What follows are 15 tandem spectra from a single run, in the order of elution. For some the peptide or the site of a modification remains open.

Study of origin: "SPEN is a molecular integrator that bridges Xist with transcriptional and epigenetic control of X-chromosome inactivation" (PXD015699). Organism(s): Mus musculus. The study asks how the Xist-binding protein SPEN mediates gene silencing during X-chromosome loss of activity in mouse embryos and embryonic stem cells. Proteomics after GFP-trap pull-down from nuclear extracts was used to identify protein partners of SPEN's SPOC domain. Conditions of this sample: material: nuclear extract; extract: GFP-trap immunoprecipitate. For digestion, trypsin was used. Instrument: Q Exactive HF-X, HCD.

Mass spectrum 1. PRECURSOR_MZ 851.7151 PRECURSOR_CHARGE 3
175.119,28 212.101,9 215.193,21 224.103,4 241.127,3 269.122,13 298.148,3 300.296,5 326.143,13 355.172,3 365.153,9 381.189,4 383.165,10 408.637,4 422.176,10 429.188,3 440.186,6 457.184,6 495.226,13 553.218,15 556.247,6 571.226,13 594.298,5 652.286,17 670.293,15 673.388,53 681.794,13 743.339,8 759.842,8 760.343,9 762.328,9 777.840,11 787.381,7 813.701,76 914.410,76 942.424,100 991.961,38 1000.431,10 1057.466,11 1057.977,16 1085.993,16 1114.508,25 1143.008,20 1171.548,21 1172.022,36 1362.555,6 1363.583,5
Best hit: GGPGGGGMVGGGGHRPHEGPGGSMGSGHR, fairly high
PTMs: none
Formula: C101H157N41O34S2
Precursor error: -0.9 ppm
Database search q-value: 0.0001
Protein: Serine/threonine-protein phosphatase 1 regulatory subunit 10 (Ppp1r10, Q80W00)
Fragment annotation: 175.119 -> y1, 942.424 -> y10, 681.794 -> y14^2, 759.842 -> y15^2, 991.961 -> y21^2, 1057.466 -> y22^2, 1085.993 -> y23^2, 1114.508 -> y24^2, 1143.008 -> y25^2, 813.701 -> y27^3, 212.101 -> b3, 269.122 -> b4, 326.143 -> b5, 383.165 -> b6, 440.186 -> b7, 571.226 -> b8, 670.293 -> b9, 777.840 -> b18^2, 365.153 -> b6-H2O, 422.176 -> b7-H2O, 553.218 -> b8-H2O, 652.286 -> b9-H2O, 241.127 -> a4, 298.148 -> a5, 355.172 -> a6, 457.184 -> internal PGGGGM, 760.343 -> y15^2 13C

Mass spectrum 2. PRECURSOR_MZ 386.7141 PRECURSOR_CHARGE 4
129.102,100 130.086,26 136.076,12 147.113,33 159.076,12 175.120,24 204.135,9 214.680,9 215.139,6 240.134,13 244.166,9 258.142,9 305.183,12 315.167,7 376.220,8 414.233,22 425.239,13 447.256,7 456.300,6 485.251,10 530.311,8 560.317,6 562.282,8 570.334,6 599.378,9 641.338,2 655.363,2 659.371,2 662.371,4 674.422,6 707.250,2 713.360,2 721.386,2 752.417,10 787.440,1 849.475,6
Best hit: DAKVPSPPPGHKWK, fairly high
PTMs: none
Formula: C72H110N20O18
Precursor error: -2.2 ppm
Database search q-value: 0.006
Protein: DNA topoisomerase 1 (Top1, Q04750)
Fragment annotation: 147.113 -> y1, 655.363 -> y5, 752.417 -> y6, 849.475 -> y7, 425.239 -> y7^2, 315.167 -> b3, 414.233 -> b4, 129.102 -> y1-H2O, 130.086 -> y1-NH3, 159.076 -> a2

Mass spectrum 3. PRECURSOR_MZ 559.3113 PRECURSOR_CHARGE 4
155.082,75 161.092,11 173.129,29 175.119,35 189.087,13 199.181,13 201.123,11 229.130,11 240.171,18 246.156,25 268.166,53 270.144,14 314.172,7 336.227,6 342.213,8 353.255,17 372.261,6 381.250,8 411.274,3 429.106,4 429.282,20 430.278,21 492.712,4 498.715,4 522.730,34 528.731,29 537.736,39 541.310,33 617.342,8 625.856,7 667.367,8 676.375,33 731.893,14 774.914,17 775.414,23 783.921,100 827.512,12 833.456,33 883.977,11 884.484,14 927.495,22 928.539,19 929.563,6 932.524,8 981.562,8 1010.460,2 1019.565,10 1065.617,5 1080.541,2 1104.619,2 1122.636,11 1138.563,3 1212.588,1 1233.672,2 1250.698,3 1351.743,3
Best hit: GPLLSTVSQTQGHTAAQKGPKK, high
PTMs: none
Formula: C96H164N30O31
Precursor error: -0.8 ppm
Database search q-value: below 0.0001
Protein: Kinesin-like protein KIFC1 (Kifc1, Q9QWT9)
Fragment annotation: 372.261 -> y3, 429.282 -> y4, 827.512 -> y8, 1065.617 -> y10, 1122.636 -> y11, 1250.698 -> y12, 625.856 -> y12^2, 1351.743 -> y13, 676.375 -> y13^2, 783.921 -> y15^2, 833.456 -> y16^2, 883.977 -> y17^2, 927.495 -> y18^2, 155.082 -> b2, 268.166 -> b3, 381.250 -> b4, 411.274 -> y4-H2O, 1104.619 -> y11-H2O, 1233.672 -> y12-NH3, 617.342 -> y12-NH3^2, 667.367 -> y13-H2O^2, 731.893 -> y14-NH3^2, 774.914 -> y15-H2O^2, 240.171 -> a3, 353.255 -> a4, 161.092 -> internal ST-CO, 173.129 -> internal LS-CO, 189.087 -> internal ST, 201.123 -> internal LS, 775.414 -> y15-H2O^2 13C, 884.484 -> y17^2 13C

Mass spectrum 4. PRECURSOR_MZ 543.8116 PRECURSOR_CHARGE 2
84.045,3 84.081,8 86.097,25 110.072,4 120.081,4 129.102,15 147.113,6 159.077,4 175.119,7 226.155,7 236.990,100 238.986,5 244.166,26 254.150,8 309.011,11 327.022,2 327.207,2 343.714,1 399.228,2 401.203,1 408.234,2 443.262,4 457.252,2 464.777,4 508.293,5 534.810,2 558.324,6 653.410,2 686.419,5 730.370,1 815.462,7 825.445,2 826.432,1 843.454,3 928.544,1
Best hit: GTEKKEGLPK, fairly high
PTMs: none
Formula: C47H83N13O16
Precursor error: +0.5 ppm
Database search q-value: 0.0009
Protein: Zinc finger protein 3 (Zfp3, Q8BLB0)
Fragment annotation: 147.113 -> y1, 244.166 -> y2, 928.544 -> y8, 464.777 -> y8^2, 159.077 -> b2, 730.370 -> b7, 843.454 -> b8, 129.102 -> y1-H2O, 226.155 -> y2-H2O, 327.207 -> y6-H2O^2, 825.445 -> b8-H2O, 826.432 -> b8-NH3, 815.462 -> a8, 534.810 -> parent-H2O^2, 443.262 -> internal KKEG, 84.045 -> immonium E-H2O, 84.081 -> immonium K-NH3, 86.097 -> immonium L/I

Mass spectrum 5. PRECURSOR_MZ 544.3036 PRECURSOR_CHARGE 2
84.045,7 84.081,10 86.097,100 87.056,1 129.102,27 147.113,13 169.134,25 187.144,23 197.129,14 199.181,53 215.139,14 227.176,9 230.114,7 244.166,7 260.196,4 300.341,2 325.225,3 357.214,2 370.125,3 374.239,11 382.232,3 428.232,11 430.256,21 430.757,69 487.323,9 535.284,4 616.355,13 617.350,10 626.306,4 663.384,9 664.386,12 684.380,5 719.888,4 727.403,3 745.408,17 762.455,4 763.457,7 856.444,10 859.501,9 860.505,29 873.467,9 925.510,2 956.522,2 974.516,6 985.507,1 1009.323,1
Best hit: LTQEEINLK, high
PTMs: none
Formula: C47H82N12O17
Precursor error: +0.5 ppm
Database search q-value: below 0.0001
Protein: Structural maintenance of chromosomes protein 4 (Smc4, Q8CG47)
Fragment annotation: 147.113 -> y1, 260.196 -> y2, 374.239 -> y3, 487.323 -> y4, 244.166 -> y4^2, 616.355 -> y5, 745.408 -> y6, 873.467 -> y7, 974.516 -> y8, 215.139 -> b2, 129.102 -> y1-H2O, 357.214 -> y3-NH3, 727.403 -> y6-H2O, 856.444 -> y7-NH3, 428.232 -> y7-H2O^2, 197.129 -> b2-H2O, 187.144 -> a2, 230.114 -> internal TQ, 84.045 -> immonium E-H2O, 84.081 -> immonium K-NH3, 86.097 -> immonium L/I, 87.056 -> immonium N

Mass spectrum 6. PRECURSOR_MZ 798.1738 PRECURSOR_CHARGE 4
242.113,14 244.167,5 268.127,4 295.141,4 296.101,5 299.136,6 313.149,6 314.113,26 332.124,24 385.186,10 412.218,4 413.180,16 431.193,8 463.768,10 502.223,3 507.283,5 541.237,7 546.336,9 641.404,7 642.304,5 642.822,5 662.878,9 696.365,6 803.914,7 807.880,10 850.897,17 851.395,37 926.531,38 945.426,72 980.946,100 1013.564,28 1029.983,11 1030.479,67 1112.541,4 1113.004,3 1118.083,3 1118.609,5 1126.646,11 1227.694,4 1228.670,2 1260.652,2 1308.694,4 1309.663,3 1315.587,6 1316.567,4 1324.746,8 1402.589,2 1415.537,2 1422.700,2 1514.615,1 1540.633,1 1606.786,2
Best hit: ASTPSQVNGITGAKSPAPSNPTLSPSTPAKTPK, fairly high
PTMs: none
Formula: C137H229N39O48
Precursor error: -0.5 ppm
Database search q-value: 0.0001
Protein: Myb-binding protein 1A (Mybbp1a, Q7TPV4)
Fragment annotation: 244.167 -> y2, 641.404 -> y6, 926.531 -> y9, 463.768 -> y9^2, 1013.564 -> y10, 507.283 -> y10^2, 1126.646 -> y11, 1227.694 -> y12, 1324.746 -> y13, 662.878 -> y13^2, 242.113 -> b3-H2O, 295.141 -> internal PSQ-H2O, 299.136 -> internal PSN, 313.149 -> internal PSQ, 412.218 -> internal PSQV

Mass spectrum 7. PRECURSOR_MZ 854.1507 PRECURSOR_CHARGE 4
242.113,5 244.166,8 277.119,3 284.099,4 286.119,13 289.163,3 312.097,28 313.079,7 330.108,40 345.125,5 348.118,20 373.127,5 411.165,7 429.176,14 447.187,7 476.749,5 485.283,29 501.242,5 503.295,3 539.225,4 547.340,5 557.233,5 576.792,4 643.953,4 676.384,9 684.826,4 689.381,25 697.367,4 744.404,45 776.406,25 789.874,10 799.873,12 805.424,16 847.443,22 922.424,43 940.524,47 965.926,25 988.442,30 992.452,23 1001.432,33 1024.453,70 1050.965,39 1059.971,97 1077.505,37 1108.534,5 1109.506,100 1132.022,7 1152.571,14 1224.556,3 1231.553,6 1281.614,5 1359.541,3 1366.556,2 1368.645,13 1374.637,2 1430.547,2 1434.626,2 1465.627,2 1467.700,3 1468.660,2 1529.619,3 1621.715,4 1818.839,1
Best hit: ASTPYNHHGSRDSGPPPSTVSEAEFEEIMKR, fairly high
PTMs: none
Formula: C145H221N43O51S
Precursor error: -0.2 ppm
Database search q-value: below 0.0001
Protein: Cleavage and polyadenylation specificity factor subunit 7 (Cpsf7, Q8BTV2)
Fragment annotation: 547.340 -> y4, 676.384 -> y5, 805.424 -> y6, 476.749 -> y7^2, 1152.571 -> y9, 576.792 -> y9^2, 1281.614 -> y10, 1368.645 -> y11, 684.826 -> y11^2, 1231.553 -> b24^2, 242.113 -> b3-H2O

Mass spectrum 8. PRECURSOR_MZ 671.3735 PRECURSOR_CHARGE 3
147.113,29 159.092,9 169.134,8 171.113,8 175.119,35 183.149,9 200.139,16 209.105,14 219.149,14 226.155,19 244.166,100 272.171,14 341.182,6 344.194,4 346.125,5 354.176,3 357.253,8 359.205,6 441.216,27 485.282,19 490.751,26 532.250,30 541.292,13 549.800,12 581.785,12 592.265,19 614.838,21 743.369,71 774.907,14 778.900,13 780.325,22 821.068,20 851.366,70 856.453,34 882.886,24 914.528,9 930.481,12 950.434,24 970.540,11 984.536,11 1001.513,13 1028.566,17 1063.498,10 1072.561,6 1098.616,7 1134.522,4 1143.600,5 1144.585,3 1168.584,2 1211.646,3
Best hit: RPTVSSDLKNIDTEVIPK, fairly high
PTMs: none
Formula: C87H150N24O30
Precursor error: +1.8 ppm
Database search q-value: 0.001
Protein: G2/mitotic-specific cyclin-B2 (Ccnb2, P30276)
Fragment annotation: 147.113 -> y1, 244.166 -> y2, 357.253 -> y3, 914.528 -> y8, 1028.566 -> y9, 743.369 -> b7, 856.453 -> b8, 549.800 -> b10^2, 778.900 -> b14^2, 226.155 -> y2-H2O, 346.125 -> internal DTE
Probable co-eluting peptide: TPAAAAAMNLASPR/2 at m/z 671.35, with 175.119 -> y1, 272.171 -> y2, 341.182 -> b4, 359.205 -> y3, 930.481 -> y9, 1072.561 -> y11, 1143.600 -> y12

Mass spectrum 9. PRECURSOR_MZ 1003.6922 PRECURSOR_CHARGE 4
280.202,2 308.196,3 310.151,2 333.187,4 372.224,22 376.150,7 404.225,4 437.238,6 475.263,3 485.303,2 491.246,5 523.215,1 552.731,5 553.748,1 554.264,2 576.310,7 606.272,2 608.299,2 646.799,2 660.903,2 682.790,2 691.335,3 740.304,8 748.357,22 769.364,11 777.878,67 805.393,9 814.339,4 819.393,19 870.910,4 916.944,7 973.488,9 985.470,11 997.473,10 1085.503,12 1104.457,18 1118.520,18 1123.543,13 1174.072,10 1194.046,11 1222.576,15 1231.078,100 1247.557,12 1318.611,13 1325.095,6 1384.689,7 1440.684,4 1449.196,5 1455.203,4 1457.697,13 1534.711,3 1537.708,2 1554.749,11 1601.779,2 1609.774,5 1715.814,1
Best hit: THAKDGESYDPYDFSEAETQMPQVHTPKTDDSQEK, fairly high
PTMs: none
Formula: C170H251N45O66S
Precursor error: +0.2 ppm
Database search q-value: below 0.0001
Protein: DNA replication licensing factor MCM3 (Mcm3, P25206)
Fragment annotation: 491.246 -> y4, 606.272 -> y5, 1609.774 -> y14, 805.393 -> y14^2, 870.910 -> y15^2, 985.470 -> y17^2, 1085.503 -> y19^2, 310.151 -> b3, 1104.457 -> b10, 552.731 -> b10^2, 682.790 -> b12^2, 740.304 -> b13^2, 748.357 -> y13-NH3^2, 376.150 -> internal YDP, 523.215 -> internal PYDF

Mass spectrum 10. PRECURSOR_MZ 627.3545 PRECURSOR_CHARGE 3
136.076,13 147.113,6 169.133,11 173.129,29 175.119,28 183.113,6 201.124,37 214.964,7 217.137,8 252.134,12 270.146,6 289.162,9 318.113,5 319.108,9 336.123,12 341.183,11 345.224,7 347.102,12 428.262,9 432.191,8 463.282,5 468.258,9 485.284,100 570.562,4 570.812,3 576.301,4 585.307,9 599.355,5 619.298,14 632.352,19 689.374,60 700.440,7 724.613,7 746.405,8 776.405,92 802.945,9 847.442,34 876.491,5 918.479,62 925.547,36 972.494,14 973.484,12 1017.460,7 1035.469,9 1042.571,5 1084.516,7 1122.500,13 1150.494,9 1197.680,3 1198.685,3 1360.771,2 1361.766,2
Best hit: KFLMYGSKPQVAEIIR, high
PTMs: none
Formula: C87H142N22O22S
Precursor error: +1.4 ppm
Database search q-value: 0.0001
Protein: Pumilio homolog 3 (Pum3, Q8BKS9)
Fragment annotation: 175.119 -> y1, 700.440 -> y6, 925.547 -> y8, 463.282 -> y8^2, 1197.680 -> y11, 599.355 -> y11^2, 1360.771 -> y12, 746.405 -> y13^2, 802.945 -> y14^2, 876.491 -> y15^2, 252.134 -> b4-NH3^2, 136.076 -> immonium Y, 1198.685 -> y11 13C, 1361.766 -> y12 13C

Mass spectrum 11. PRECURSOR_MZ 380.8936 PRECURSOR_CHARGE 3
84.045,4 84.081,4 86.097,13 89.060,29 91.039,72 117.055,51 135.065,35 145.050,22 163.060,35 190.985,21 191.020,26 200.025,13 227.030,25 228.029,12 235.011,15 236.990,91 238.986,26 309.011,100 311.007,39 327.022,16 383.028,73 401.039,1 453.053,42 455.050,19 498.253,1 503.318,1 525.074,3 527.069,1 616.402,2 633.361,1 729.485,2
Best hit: TFYLIKDIK, fairly high
PTMs: none
Formula: C56H89N11O14
Precursor error: -0.1 ppm
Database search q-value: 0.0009
Protein: Pescadillo homolog (Pes1, Q9EQ61)
Fragment annotation: 503.318 -> y4, 616.402 -> y5, 729.485 -> y6, 84.081 -> immonium K-NH3, 86.097 -> immonium L/I

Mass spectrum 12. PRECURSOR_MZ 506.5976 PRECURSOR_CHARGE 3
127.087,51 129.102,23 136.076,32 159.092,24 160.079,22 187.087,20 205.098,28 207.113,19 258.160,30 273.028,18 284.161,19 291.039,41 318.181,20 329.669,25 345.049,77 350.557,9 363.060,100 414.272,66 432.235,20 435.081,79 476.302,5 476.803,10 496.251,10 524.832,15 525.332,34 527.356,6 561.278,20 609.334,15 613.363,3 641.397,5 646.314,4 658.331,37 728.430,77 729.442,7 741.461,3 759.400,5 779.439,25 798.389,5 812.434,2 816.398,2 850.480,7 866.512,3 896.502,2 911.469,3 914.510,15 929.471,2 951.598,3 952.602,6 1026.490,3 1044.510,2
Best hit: LTMKDIGTPEAWR, high
PTMs: none
Formula: C67H108N18O20S
Precursor error: +0.1 ppm
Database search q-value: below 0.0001
Protein: AT-rich interactive domain-containing protein 1A (Arid1a, A2BH40)
Fragment annotation: 432.235 -> y3, 561.278 -> y4, 658.331 -> y5, 329.669 -> y5^2, 816.398 -> y7, 1044.510 -> y9, 759.400 -> b7, 798.389 -> y7-H2O, 911.469 -> y8-H2O, 1026.490 -> y9-H2O, 318.181 -> a3, 159.092 -> immonium W
Probable co-eluting peptide: VWSNIPGLK/2 at m/z 507.29, with 414.272 -> y4, 527.356 -> y5, 641.397 -> y6, 728.430 -> y7, 914.510 -> y8

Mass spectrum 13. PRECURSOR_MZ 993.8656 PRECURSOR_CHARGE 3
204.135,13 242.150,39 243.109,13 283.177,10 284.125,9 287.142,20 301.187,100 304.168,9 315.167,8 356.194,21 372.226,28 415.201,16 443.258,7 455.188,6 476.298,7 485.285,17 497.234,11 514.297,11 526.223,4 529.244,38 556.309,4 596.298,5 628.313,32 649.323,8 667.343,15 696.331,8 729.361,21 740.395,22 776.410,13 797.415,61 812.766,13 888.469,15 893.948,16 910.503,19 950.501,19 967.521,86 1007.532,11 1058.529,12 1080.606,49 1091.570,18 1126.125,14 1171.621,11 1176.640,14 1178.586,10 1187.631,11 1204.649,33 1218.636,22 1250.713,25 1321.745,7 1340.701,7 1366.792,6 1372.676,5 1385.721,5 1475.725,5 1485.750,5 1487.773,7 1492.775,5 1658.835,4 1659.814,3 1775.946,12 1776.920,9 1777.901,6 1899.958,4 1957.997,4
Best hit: (ac)-MLQNVTPHKLPGEGNAGLLGLGPEAAAPGK, high
PTMs: acetylation on the N-terminus
Formula: C131H215N37O40S
Precursor error: +3.4 ppm
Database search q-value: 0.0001
Protein: Bromodomain-containing protein 2 (Brd2, Q7JJ13)
Fragment annotation: 204.135 -> y2, 301.187 -> y3, 372.226 -> y4, 443.258 -> y5, 514.297 -> y6, 740.395 -> y8, 797.415 -> y9, 910.503 -> y10, 967.521 -> y11, 1080.606 -> y12, 1250.713 -> y14, 1321.745 -> y15, 1775.946 -> y20, 888.469 -> y20^2, 1126.125 -> y24^2, 1176.640 -> y25^2, 287.142 -> b2, 415.201 -> b3, 529.244 -> b4, 628.313 -> b5, 729.361 -> b6, 1091.570 -> b9, 1204.649 -> b10, 1487.773 -> b13, 1658.835 -> b15, 893.948 -> b17^2, 1899.958 -> b18, 950.501 -> b18^2, 283.177 -> y3-H2O, 1187.631 -> b10-NH3, 1340.701 -> b12-H2O, 242.150 -> internal LQ, 243.109 -> internal QN, 284.125 -> internal PGE, 315.167 -> internal NVT, 356.194 -> internal LQN, 455.188 -> internal PGEGN, 476.298 -> internal PHKL, 526.223 -> internal PGEGNA

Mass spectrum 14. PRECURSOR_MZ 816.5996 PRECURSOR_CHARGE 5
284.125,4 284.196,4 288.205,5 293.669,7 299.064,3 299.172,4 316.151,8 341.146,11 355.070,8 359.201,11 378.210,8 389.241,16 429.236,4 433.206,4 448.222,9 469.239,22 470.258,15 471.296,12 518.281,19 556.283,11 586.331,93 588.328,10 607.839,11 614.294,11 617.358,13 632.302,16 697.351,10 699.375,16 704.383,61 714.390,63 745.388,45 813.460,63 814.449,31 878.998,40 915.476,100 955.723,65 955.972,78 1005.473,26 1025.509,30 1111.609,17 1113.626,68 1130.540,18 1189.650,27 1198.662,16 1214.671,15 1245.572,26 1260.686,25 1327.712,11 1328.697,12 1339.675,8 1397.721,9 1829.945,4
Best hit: MEPENKYLPELM(ox)AEKDSLDPSFTHAMQLLSVEIEK, fairly high
PTMs: oxidation on M12
Formula: C179H284N42O60S3
Precursor error: -0.2 ppm
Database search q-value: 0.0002
Protein: KH domain-containing, RNA-binding, signal transduction-associated protein 1 (Khdrbs1, Q60749)
Fragment annotation: 389.241 -> y3, 518.281 -> y4, 617.358 -> y5, 704.383 -> y6, 1189.650 -> y10, 1260.686 -> y11, 699.375 -> y12^2, 1829.945 -> y16, 915.476 -> y16^2, 1025.509 -> y27^3, 1005.473 -> b8, 586.331 -> y10-H2O^2, 316.151 -> internal DSL, 341.146 -> internal PEN, 429.236 -> internal LSVE, 433.206 -> internal PSFT, 469.239 -> internal PENK, 632.302 -> internal PENKY, 745.388 -> internal PENKYL

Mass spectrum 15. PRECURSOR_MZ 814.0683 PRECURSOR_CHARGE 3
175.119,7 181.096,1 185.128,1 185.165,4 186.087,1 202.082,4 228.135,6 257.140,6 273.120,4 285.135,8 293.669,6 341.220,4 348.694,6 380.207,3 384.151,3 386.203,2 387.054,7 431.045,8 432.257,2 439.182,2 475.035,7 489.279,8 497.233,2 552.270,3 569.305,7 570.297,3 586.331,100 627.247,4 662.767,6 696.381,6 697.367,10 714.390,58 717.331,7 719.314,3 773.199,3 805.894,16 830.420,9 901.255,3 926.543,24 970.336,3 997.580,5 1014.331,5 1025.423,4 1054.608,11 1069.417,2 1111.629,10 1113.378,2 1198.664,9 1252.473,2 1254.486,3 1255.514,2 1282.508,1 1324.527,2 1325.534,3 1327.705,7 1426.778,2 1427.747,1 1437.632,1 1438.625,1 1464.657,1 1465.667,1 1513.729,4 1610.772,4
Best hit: HFIGDFLPPDELEKFMETFK, low
Fragment annotation: 1513.729 -> y12, 1610.772 -> y13, 805.894 -> y13^2, 285.135 -> b2, 717.331 -> b6, 830.420 -> b7, 380.207 -> b3-H2O, 257.140 -> a2